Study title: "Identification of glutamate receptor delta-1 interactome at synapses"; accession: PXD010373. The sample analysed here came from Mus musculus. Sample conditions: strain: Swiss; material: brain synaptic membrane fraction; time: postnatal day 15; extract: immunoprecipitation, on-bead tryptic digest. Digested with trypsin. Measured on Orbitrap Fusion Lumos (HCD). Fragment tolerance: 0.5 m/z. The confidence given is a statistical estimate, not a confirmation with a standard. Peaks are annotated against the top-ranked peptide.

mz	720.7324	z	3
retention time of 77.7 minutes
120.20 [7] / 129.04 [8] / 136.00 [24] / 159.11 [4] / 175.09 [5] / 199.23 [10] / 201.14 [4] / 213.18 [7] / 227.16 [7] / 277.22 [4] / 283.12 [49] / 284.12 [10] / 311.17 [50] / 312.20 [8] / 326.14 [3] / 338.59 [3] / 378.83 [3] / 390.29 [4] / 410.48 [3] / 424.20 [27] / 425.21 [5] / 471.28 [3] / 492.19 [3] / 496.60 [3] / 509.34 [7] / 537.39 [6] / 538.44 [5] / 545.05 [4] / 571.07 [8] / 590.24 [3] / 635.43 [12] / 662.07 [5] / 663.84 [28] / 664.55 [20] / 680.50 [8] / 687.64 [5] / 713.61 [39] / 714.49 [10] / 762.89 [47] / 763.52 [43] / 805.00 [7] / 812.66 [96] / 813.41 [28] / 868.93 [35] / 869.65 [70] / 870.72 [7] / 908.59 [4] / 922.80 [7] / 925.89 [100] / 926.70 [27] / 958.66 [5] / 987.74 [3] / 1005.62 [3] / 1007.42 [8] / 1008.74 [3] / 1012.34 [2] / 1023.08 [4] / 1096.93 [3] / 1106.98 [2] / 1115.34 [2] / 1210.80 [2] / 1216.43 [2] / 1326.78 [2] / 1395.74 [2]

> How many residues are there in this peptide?
It has 18 residues.

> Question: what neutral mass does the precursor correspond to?
The expression (m/z − 1.00728) × 3 evaluates to 2159.175 Da.

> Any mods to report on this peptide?
No, none.

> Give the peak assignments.
175.09: y1 +R, 571.07: y9++, 635.43: y10++ +E, 1326.78: y11 +G, 663.84: y11++, 713.61: y12++ +V, 762.89: y13++ +V, 812.66: y14++ +V, 868.93: y15++ +L, 925.89: y16++ +L, 311.17: b2 +FY, 424.20: b3 +L, 537.39: b4 +L, 283.12: a2, 136.00: Y immonium, 425.21: b3 isotope

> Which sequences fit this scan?
1) FYLLVVVGETVTEEHLRR, probability 99%